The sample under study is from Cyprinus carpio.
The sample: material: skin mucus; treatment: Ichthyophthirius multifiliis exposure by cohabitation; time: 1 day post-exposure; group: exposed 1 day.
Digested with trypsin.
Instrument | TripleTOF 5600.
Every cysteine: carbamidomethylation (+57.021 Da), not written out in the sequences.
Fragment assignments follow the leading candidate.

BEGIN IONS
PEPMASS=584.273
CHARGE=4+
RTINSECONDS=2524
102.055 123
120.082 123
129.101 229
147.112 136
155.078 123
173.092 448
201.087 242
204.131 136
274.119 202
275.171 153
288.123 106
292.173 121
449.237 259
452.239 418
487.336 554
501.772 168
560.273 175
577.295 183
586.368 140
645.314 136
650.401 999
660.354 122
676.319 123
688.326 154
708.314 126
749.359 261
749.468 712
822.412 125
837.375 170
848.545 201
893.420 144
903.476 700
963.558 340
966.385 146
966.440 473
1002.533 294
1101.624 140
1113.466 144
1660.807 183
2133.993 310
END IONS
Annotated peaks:
| m/z | ion |
|---|---|
| 147.112 | y1 |
| 204.131 | y2 |
| 275.171 | y3 |
| 449.237 | y5 |
| 577.295 | y6 |
| 837.375 | y8 |
| 1113.466 | y10 |
| 1660.807 | y14 |
| 645.314 | y16³⁺ |
| 688.326 | y17³⁺ |
| 2133.993 | y18 |
| 201.087 | b2 |
| 749.359 | b12²⁺ |
| 129.101 | y1-H2O |
| 560.273 | y6-NH3 |
| 676.319 | b11-NH3²⁺ |
| 173.092 | a2 |
| 102.055 | E immonium |
| 120.082 | F immonium |
Rank 1: AEAESWYKQKFEEMQSSAGK
Match confidence: 99%
Mods: none
Molecular formula: C102H152N26O35S
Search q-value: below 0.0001
Observed mass: 2333.063 Da
Stretches of unproven order: A1-E2, S5-W6, Y7-K10, F11-E12, E13-M14